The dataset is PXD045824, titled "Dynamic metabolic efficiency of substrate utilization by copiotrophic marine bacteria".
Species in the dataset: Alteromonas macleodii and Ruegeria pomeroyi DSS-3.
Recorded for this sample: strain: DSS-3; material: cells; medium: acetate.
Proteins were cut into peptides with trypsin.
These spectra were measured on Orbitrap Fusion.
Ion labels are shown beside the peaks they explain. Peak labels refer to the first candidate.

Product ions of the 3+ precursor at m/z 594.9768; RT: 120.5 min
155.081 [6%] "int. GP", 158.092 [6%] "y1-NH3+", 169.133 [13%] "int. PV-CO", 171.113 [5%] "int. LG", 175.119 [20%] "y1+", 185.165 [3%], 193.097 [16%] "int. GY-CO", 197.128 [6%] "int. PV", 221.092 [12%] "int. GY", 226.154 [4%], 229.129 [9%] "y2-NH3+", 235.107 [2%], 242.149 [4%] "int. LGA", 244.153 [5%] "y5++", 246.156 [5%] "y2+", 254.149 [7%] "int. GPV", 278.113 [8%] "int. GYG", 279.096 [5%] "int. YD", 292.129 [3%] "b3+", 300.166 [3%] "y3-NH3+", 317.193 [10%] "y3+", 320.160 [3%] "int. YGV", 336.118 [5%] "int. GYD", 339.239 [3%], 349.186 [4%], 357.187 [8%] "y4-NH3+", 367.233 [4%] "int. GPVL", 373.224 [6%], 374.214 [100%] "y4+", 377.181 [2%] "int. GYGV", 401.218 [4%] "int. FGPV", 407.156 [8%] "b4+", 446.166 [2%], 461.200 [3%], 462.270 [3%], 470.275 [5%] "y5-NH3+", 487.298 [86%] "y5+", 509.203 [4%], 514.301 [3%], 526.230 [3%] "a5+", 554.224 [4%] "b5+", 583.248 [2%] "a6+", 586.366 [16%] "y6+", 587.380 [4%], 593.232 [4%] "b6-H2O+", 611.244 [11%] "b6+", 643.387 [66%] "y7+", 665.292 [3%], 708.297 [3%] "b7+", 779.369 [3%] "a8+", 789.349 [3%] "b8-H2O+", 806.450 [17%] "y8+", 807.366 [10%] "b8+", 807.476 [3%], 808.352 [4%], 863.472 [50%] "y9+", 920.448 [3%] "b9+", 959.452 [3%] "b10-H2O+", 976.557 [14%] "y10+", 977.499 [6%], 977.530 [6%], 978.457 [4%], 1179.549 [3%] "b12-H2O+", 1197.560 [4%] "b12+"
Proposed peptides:
- AGYDFGPVLGYGVLGAAR (0.99)
Formula: C83H123N21O23 | Calculated monoisotopic mass: 1781.9101 Da | Mass error: -0.8 ppm | Matched intensity: 90% | Backbone bonds with an ion: 15 of 17 | Precursor neutral mass: 1781.909 Da | Residues whose order the peaks leave open: A1-Y3